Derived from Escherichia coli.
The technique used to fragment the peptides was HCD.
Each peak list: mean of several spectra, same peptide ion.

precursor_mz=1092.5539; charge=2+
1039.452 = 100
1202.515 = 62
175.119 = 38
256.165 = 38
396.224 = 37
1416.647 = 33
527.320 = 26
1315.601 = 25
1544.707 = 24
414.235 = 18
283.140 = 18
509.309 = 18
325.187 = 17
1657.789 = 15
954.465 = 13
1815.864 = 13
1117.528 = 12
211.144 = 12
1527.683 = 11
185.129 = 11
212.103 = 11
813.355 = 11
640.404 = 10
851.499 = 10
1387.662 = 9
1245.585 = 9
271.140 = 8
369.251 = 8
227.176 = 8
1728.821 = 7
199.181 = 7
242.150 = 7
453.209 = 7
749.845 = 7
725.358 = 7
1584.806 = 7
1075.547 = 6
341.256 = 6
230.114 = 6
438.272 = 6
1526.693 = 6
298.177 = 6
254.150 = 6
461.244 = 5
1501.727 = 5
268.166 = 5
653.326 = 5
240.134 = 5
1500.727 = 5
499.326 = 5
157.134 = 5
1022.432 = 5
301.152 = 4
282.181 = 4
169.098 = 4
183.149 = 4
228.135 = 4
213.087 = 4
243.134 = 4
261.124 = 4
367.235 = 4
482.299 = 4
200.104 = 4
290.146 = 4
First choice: AALISALQTLYPEC(+57.02)SIYDR
ID confidence: 99%
Modified residues: carbamidomethylation on C14; Molecular formula: C97H154N24O31S; Calculated mass: 2183.0933 Da; Explained intensity: 70%; Organism: Escherichia coli
Peak labels: 175.119 y1+ +R, 290.146 y2+ +D, 453.209 y3+ +Y, 653.326 y5+ +SI, 813.355 y6+ +C(+57.02), 1039.452 y8+ +PE, 1202.515 y9+ +Y, 1315.601 y10+ +L, 1416.647 y11+ +T, 1544.707 y12+ +Q, 1657.789 y13+ +L, 1728.821 y14+ +A, 1815.864 y15+ +S, 256.165 b3+ +AAL, 369.251 b4+ +I, 527.320 b6+ +SA, 640.404 b7+ +L, 1022.432 y8-NH3+, 1526.693 y12-H2O+, 1527.683 y12-NH3+, 438.272 b5-H2O+, 509.309 b6-H2O+, 851.499 b9-H2O+, 341.256 a4+, 499.326 a6+, 157.134 int(AL-CO), 185.129 int(AL), 199.181 int(LI-CO), 212.103 int(QT-H2O), 227.176 int(LI), 230.114 int(QT), 242.150 int(LQ), 261.124 int(YP), 414.235 int(ALQT)